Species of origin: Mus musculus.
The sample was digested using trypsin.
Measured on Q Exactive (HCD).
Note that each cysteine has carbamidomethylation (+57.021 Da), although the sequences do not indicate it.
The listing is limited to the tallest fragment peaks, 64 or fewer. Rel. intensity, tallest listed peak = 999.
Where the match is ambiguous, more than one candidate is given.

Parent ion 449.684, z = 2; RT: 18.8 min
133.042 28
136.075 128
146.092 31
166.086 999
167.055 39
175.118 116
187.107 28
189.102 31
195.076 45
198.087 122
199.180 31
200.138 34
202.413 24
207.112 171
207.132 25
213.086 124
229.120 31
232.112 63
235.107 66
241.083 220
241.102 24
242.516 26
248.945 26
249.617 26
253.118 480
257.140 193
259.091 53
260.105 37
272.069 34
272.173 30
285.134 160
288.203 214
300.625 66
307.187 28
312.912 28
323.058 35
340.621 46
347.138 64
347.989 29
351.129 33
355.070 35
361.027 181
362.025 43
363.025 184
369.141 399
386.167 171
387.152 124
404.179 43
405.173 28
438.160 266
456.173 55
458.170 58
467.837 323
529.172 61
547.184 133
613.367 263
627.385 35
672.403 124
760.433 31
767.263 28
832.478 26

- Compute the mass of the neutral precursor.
  Applying (m/z − 1.00728) × 2 yields 897.353 Da.

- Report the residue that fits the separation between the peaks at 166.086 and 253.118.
  For a gap of 87.032, the match is serine (S), with residue mass 87.032.

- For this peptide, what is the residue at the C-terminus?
  Phenylalanine, i.e. F.

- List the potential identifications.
    EEQCVSF (confidence 95%)

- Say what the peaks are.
  166.086: y1, 253.118: y2, 259.091: b2, 387.152: b3, 547.184: b4, 235.107: y2-H2O, 241.083: b2-H2O, 369.141: b3-H2O, 529.172: b4-H2O, 347.138: int. CVS, 133.042: imm(C(cam))

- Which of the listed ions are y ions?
  y1 and y2.